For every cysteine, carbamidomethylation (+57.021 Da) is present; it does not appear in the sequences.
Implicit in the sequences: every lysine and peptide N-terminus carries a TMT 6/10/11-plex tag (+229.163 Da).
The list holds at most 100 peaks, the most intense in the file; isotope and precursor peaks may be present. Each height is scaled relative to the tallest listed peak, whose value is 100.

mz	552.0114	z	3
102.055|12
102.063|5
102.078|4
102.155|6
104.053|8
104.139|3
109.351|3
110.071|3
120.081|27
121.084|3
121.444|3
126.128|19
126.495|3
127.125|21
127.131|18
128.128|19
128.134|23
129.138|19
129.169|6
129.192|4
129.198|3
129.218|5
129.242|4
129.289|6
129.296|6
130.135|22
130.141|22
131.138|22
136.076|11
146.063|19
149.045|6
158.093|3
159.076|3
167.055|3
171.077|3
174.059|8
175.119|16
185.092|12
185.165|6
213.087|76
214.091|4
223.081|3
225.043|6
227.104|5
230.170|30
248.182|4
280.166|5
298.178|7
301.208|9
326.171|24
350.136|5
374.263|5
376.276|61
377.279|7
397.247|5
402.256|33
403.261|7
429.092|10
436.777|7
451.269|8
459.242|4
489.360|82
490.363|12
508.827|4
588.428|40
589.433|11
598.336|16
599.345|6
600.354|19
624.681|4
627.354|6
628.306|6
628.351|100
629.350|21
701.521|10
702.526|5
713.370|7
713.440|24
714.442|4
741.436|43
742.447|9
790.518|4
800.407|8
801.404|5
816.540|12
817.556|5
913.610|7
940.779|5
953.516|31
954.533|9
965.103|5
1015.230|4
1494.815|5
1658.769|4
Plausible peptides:
1) ATPEIPDIVLK (confident)
Molecular formula: C71[13C]8H134N14[15N]2O21
Calculated monoisotopic mass: 1653.0119 Da
Mass error: +0.3 ppm
Matched intensity: 70%
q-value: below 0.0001
Peak labels: 376.276 = y1, 489.360 = y2, 588.428 = y3, 816.540 = y5, 301.208 = b1, 402.256 = b2, 628.351 = b4, 741.436 = b5, 953.516 = b7, 374.263 = a2, 600.354 = a4, 713.440 = a5, 185.092 = internal PD-CO, 213.087 = internal PD, 227.104 = internal PE, 326.171 = internal IPD, 102.055 = imm. E, 230.170 = intact tag, 126.128 = reporter ion, 127.125 = reporter ion, 127.131 = reporter ion, 128.128 = reporter ion, 128.134 = reporter ion, 129.138 = reporter ion, 130.135 = reporter ion, 130.141 = reporter ion, 131.138 = reporter ion, 214.091 = internal PD 13C, 377.279 = y1 13C, 403.261 = b2 13C, 490.363 = y2 13C, 589.433 = y3 13C, 629.350 = b4 13C, 714.442 = a5 13C

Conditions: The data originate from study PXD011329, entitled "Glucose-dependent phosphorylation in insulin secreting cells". Species of origin: Rattus norvegicus. Experimental condition: strain: INS-1E; material: cell lysate; medium: Krebs-Ringer bicarbonate HEPES buffer; multiplexed conditions: high glucose 16.7 mM and low glucose 2.5 mM at 5, 30 and 60 min. The digest was prepared with trypsin. The peptides were measured on LTQ Orbitrap Elite.